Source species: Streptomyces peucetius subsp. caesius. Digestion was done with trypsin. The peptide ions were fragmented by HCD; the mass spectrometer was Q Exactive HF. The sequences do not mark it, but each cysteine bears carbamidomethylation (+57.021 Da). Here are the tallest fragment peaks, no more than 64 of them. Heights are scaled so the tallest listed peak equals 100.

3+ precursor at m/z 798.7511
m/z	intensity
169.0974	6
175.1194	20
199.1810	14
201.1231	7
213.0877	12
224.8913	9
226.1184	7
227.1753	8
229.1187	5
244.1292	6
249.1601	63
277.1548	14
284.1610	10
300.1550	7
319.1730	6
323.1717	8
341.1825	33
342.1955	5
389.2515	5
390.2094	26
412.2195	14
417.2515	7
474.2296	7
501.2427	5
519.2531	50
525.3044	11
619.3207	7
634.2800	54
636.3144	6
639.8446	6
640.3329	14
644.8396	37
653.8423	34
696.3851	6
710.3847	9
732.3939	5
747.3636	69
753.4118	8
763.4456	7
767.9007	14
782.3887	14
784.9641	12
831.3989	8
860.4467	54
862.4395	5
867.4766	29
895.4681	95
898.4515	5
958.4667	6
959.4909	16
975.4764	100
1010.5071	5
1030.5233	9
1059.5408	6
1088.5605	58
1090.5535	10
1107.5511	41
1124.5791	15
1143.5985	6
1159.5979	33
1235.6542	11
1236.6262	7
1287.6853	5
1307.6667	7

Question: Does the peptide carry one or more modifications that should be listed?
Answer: No reportable modification.

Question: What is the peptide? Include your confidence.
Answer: YISDRFLPDKAIDLIDEAGSR
Conf.: 99%

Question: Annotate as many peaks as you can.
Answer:
175.1194: y1
199.1810: internal LI-CO
201.1231: internal IS
213.0877: internal PD
227.1753: internal LI
229.1187: internal ID
244.1292: internal DK
249.1601: a2
277.1548: b2
300.1550: internal AID
319.1730: y3
341.1825: internal PDK
390.2094: y4
412.2195: internal PDKA
501.2427: y5-H2O
519.2531: y5
525.3044: internal PDKAI
634.2800: y6
640.3329: internal PDKAID
644.8396: b11-H2O++
653.8423: b11++
710.3847: b12++
747.3636: y7
767.9007: b13++
782.3887: b6
860.4467: y8
867.4766: a7
895.4681: b7
975.4764: y9
1059.5408: y19++
1088.5605: y10
1107.5511: b9
1159.5979: y11
1235.6542: b10
1287.6853: y12

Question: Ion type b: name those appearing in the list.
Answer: b2, b6, b7, b9, b10, b11, b12 and b13.

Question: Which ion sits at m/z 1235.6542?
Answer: m/z 1235.6542 represents b10, namely the first 10 residues (YISDRFLPDK), charge 1+.